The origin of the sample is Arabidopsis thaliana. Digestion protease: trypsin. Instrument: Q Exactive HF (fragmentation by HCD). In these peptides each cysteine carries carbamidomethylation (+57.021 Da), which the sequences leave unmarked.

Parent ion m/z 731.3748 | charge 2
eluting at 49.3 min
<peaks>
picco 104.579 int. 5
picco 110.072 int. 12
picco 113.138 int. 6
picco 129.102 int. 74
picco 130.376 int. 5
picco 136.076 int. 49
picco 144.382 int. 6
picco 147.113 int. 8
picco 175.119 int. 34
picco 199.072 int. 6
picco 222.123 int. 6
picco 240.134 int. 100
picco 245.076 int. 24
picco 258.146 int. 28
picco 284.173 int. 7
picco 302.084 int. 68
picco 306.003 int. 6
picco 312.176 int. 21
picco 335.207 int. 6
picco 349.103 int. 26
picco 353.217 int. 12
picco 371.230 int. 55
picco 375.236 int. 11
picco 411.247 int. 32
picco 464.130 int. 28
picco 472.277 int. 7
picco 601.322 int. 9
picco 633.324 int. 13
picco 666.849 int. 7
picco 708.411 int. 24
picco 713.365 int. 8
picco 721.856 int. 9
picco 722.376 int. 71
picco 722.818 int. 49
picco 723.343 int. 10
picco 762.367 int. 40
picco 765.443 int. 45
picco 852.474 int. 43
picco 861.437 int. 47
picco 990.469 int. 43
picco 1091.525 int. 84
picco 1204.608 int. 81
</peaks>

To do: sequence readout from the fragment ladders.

The precursor, m/z 731.3748 with charge state 2+, has neutral mass 1460.735 Da.

y series, C-terminal end first, starting from the mass of water plus a proton (19.018):
y1 175.119: +156.101 = R
y3 375.236: +200.117 = perhaps L/I + S, or T + V (order unknown)
y5 633.324: +258.088 = a mass that would fit E + E
y6 762.367: +129.043 = E
y7 861.437: +99.070 = V
y8 990.469: +129.032 = E
y9 1091.525: +101.056 = T
y10 1204.608: +113.083 = L/I
From the last y ion up to MH+: 257.13 = perhaps A + W, or E + K, or R + T (order unknown)

Take a proton (1.007) as the start and read the b series from the N-terminus:
b2 258.146: +257.139 = perhaps E + K, or R + T (order unknown)
b3 371.230: +113.084 = L/I
b4 472.277: +101.047 = T
b5 601.322: +129.045 = E

These steps get as far as {257.139}LTEVE{258.088}{200.117}R, leaving the gaps open. I and L are not distinguished.

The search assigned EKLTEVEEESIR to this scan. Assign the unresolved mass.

EK accounts for the 257.139 gap (calc. 257.138).
EE accounts for the 258.088 gap (calc. 258.085).
SI accounts for the 200.117 gap (calc. 200.116).
Whole peptide: calculated 1460.736 Da, measured 1460.735.

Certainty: 99%
Identified fragments: y1 at 175.119; b2-H2O at 240.134; b2 at 258.146; b3-H2O at 353.217; b3 at 371.230; y3 at 375.236; b4 at 472.277; b5 at 601.322; y5 at 633.324; y11^2 at 666.849; precursor-H2O^2 at 722.376; y6 at 762.367; y7 at 861.437; y8 at 990.469; y9 at 1091.525; y10 at 1204.608